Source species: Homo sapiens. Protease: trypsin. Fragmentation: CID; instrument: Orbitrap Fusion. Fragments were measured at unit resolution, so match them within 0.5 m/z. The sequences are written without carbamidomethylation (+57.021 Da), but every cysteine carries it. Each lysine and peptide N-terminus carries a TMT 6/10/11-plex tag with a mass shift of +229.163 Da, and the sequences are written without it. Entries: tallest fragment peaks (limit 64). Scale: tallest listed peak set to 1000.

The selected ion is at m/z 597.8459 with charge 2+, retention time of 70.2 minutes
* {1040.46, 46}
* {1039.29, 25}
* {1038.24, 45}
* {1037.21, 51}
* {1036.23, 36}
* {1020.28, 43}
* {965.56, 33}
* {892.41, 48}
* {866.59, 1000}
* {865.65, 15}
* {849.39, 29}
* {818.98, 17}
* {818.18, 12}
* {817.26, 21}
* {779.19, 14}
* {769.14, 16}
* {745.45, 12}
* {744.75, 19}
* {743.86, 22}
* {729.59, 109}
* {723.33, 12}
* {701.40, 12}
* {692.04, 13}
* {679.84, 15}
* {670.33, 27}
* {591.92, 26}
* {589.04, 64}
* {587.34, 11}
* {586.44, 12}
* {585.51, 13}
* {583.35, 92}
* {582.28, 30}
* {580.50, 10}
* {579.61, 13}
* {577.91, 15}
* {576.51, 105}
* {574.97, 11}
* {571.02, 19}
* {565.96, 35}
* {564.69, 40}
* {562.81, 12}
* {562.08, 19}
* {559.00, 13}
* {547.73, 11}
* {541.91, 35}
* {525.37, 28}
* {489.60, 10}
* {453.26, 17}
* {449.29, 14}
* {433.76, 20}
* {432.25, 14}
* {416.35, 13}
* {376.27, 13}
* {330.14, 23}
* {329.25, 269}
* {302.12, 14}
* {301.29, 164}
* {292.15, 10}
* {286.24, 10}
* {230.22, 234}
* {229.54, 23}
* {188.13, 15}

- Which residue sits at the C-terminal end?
  Arginine (R).

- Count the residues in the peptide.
  It contains 8 residues.

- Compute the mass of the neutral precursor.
  The value is 1193.677 Da, the product of (m/z − 1.00728) and 2.

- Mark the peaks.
  y5 at 670.33 | y7 at 866.59 | y7^2 at 433.76 | b1 at 329.25 | b3 at 525.37 | b4 at 582.28 | b5 at 729.59 | b6 at 892.41 | y7-17 at 849.39 | a1 at 301.29 | prec-18^2 at 589.04

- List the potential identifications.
  VPVGFYQR
Estimated probability: 0.99
Lower-ranked matches: none in contention

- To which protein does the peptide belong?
  Phosphorylase b kinase regulatory subunit alpha, liver isoform (PHKA2, P46019), residues 1080 to 1087.

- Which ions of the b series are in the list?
  b1, b3, b4, b5 and b6.